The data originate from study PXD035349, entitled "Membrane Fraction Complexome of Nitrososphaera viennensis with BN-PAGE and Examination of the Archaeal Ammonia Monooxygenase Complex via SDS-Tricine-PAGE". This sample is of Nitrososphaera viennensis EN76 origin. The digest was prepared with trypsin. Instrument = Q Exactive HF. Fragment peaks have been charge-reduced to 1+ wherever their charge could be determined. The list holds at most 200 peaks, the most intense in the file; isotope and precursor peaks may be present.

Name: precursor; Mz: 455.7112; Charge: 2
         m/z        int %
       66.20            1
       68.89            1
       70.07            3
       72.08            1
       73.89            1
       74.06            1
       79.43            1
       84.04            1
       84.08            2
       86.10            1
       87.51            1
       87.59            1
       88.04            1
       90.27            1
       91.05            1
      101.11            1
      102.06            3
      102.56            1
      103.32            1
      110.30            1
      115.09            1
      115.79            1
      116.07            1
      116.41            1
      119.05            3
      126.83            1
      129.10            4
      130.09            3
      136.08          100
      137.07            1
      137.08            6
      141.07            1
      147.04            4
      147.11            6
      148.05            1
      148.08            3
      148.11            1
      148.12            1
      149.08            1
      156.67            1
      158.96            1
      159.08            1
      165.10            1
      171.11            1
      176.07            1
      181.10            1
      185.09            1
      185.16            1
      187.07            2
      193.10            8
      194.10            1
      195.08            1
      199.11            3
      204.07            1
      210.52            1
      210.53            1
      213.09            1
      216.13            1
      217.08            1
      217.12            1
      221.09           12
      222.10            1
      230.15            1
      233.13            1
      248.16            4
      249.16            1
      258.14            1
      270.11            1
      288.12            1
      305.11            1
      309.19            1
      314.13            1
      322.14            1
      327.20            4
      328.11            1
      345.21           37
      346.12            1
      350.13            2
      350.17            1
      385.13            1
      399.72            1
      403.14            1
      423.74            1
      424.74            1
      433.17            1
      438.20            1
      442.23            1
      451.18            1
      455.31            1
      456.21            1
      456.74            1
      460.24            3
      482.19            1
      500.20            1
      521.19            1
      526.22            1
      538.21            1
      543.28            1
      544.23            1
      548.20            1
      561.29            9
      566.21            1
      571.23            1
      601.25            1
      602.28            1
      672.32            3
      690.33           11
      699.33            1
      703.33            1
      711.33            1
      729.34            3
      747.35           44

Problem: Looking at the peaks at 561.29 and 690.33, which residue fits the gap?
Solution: Difference 129.04, in line with glutamate (E) (residue mass 129.04).

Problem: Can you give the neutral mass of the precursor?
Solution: 909.408 Da, calculated as (m/z − 1.00728) × 2.

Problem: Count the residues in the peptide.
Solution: A total of 8 residues.

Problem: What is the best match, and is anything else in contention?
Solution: YGETDPTK
Probability correct: 99%
Also possible: none close

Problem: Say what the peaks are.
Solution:
m/z 70.07: imm P
m/z 74.06: imm T
m/z 84.04: imm E-H2O
m/z 84.08: imm K-NH3
m/z 88.04: imm D
m/z 101.11: imm K
m/z 102.06: imm E
m/z 129.10: y1-H2O
m/z 130.09: y1-NH3
m/z 136.08: imm Y
m/z 137.08: imm Y 13C
m/z 147.11: y1
m/z 159.08: internal GE-CO
m/z 171.11: internal PT-CO
m/z 181.10: internal PT-H2O
m/z 185.09: internal DP-CO
m/z 187.07: internal GE
m/z 193.10: a2
m/z 194.10: a2 13C
m/z 199.11: internal PT
m/z 213.09: internal DP
m/z 217.08: internal TD
m/z 221.09: b2
m/z 222.10: b2 13C
m/z 230.15: y2-H2O
m/z 248.16: y2
m/z 249.16: y2 13C
m/z 270.11: internal GET-H2O
m/z 288.12: internal GET
m/z 314.13: internal TDP
m/z 322.14: a3
m/z 327.20: y3-H2O
m/z 328.11: internal ETD-H2O
m/z 345.21: y3
m/z 346.12: internal ETD
m/z 350.13: b3
m/z 403.14: internal GETD
m/z 433.17: b4-H2O
m/z 442.23: y4-H2O
m/z 451.18: b4
m/z 460.24: y4
m/z 538.21: a5
m/z 543.28: y5-H2O
m/z 548.20: b5-H2O
m/z 561.29: y5
m/z 566.21: b5
m/z 672.32: y6-H2O
m/z 690.33: y6
m/z 729.34: y7-H2O
m/z 747.35: y7

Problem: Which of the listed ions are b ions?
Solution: b2, b3, b4 and b5.

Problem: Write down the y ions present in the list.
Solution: y1, y2, y3, y4, y5, y6 and y7.

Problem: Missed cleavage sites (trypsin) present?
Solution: It has none.